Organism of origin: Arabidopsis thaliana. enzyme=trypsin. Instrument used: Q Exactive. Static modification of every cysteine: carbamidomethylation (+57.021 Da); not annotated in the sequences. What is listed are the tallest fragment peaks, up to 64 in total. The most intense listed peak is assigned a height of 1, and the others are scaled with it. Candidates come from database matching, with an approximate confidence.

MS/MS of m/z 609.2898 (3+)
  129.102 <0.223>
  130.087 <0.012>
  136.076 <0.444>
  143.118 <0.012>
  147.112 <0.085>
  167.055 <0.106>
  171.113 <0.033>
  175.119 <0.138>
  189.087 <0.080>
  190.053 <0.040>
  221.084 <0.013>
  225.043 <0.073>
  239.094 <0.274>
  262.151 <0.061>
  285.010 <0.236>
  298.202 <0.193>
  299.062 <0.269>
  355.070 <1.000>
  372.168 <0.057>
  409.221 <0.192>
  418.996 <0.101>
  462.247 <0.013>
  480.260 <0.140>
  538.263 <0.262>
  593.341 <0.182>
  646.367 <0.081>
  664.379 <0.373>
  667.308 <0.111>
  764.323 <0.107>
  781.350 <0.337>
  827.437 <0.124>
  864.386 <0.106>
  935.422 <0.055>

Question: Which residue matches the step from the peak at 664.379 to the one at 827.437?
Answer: Subtraction gives 163.058, which matches the residue mass of tyrosine (Y) (163.063).

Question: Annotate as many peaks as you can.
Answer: 136.076 = immonium Y; 143.118 = a2; 171.113 = b2; 175.119 = y1; 262.151 = y2; 409.221 = b4; 462.247 = b5-H2O; 480.260 = b5; 538.263 = y4; 593.341 = b6; 646.367 = b7-H2O; 664.379 = b7; 667.308 = y5; 764.323 = y6-NH3; 781.350 = y6; 827.437 = b8; 864.386 = y7-CH4SO; 935.422 = y8-CH4SO

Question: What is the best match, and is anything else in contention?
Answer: AVHTALAYAM(ox)NEEFSR, probability 0.99

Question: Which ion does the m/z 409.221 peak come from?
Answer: What appears at m/z 409.221 is b4, namely the first 4 residues (AVHT), charge 1+.

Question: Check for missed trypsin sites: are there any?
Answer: Zero.

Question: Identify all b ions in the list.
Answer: b2, b4, b5, b6, b7 and b8.